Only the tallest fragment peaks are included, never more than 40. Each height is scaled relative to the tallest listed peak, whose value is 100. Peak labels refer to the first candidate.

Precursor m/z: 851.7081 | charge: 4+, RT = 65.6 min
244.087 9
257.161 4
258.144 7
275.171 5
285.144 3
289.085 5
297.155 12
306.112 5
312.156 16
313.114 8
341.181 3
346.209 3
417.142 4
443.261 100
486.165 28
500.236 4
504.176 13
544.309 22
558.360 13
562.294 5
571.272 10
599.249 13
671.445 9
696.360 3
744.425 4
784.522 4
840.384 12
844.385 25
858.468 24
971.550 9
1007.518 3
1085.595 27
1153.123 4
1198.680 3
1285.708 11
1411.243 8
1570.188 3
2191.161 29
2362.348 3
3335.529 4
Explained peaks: y5 (558.360) | y6 +I (671.445) | y7 +L (784.522) | y20 (2191.161) | y26^2+ (1411.243) | a3 (258.144)
Rank 1: LDGTPVDTTSLIGVGDSRLEVNENHLILQGLK 0.60

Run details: The sample material stems from Schistosoma mansoni. The sample: material: esophageal fragment; time: adult, 45 days after mouse infection. The peptides come from proteins digested with trypsin.